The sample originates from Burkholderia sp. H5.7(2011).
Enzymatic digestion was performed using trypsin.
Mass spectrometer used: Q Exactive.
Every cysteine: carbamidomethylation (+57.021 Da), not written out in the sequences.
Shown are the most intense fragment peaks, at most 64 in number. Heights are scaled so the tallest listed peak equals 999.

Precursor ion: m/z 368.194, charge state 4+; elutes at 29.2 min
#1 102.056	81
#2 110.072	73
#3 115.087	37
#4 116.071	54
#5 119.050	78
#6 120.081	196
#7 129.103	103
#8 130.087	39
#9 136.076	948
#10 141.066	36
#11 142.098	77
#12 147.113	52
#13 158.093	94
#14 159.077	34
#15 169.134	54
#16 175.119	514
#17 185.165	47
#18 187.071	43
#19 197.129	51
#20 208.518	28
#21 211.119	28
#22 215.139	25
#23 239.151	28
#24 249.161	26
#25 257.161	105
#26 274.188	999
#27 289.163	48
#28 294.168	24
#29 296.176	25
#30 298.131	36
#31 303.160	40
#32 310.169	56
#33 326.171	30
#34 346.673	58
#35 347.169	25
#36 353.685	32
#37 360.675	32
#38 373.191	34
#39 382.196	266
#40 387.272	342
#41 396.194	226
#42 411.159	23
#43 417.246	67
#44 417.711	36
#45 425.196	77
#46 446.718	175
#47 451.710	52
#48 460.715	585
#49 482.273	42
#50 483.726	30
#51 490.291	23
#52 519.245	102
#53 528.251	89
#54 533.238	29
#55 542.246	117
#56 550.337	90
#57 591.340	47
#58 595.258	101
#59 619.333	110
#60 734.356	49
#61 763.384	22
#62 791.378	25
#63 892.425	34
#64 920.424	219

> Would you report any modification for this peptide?
Modifications to report: none.

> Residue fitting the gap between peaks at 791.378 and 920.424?
Here the gap is 129.046, a match for glutamate (E) with its residue mass of 129.043.

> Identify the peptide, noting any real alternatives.
ADDHRPVEYLVR
Confidence: 0.99
Other contenders: n/a

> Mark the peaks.
102.056: immonium E, 110.072: immonium H, 136.076: immonium Y, 158.093: y1-NH3, 159.077: a2, 169.134: internal PV-CO, 175.119: y1, 187.071: b2, 197.129: internal PV, 257.161: y2-NH3, 274.188: y2, 294.168: internal HR, 298.131: b5++, 326.171: internal PVE, 387.272: y3, 396.194: b7++, 451.710: b8-H2O++, 460.715: b8++, 482.273: internal RPVE, 490.291: internal HRPV, 533.238: b9-H2O++, 542.246: b9++, 550.337: y4, 595.258: b5, 763.384: a7, 791.378: b7, 892.425: a8, 920.424: b8

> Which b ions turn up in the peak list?
b2, b5, b7, b8 and b9.

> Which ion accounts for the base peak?
m/z 274.188 is y2: the last 2 residues (VR), charge 1+.

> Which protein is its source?
Uracil phosphoribosyltransferase (upp, A0A1B4PTU5, Burkholderia cepacia), residues 111 to 122 (not unique: other genes encoding it, 1).